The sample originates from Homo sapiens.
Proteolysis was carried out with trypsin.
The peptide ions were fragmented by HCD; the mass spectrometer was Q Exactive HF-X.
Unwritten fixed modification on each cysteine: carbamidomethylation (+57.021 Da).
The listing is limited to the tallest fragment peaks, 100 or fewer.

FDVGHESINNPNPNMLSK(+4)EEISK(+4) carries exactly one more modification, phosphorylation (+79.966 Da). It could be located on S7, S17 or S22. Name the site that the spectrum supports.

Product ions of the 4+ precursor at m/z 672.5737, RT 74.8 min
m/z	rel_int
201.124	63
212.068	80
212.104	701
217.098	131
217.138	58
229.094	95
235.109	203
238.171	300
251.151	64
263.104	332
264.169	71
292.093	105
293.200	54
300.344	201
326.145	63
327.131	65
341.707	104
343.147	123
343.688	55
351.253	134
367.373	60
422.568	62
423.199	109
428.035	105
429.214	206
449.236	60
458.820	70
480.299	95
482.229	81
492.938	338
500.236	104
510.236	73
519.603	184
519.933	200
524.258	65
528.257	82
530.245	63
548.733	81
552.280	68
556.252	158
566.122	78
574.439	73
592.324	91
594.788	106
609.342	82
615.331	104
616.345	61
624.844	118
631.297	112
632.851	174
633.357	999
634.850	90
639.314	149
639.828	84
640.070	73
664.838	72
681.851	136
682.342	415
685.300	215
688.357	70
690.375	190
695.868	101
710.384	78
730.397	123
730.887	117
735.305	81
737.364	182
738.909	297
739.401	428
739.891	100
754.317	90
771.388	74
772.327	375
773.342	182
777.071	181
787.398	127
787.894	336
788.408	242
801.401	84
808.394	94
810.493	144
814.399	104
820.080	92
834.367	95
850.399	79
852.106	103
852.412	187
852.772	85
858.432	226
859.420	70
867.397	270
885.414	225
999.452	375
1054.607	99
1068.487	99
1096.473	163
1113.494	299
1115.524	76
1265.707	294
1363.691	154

Supporting ion data: y2 at 238.171, y3 at 351.253 and y4 at 480.299. Fit: S17, not S22. S17 accounts for y11²⁺ at 682.342, b7 at 772.327 and b9 at 999.452, which S7 cannot do. The peptide is FDVGHESINNPNPNMLS(ph)K(+4)EEISK(+4); the site is S17.

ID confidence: high
Peak assignments:
int SI: 201.124
int NP: 212.104
int NN: 229.094
a2: 235.109
y2: 238.171
b2: 263.104
int NNP: 326.145
b6²⁺: 343.147
y3: 351.253
int VGHE: 423.199
int SINN: 429.214
y4: 480.299
b9²⁺: 500.236
a5: 528.257
b10-NH3²⁺: 548.733
b5: 556.252
y5-NH3: 592.324
y5: 609.342
y11-H3PO4²⁺: 633.357
y16³⁺: 639.314
y11²⁺: 682.342
b6: 685.300
y12-H3PO4²⁺: 690.375
y13-H3PO4²⁺: 738.909
b7-H2O: 754.317
b7: 772.327
y13²⁺: 787.894
y7-H3PO4: 810.493
b8-H2O: 867.397
b8: 885.414
b9: 999.452
y9-H3PO4: 1054.607
b10-NH3: 1096.473
b10: 1113.494
y11-H3PO4: 1265.707
y11: 1363.691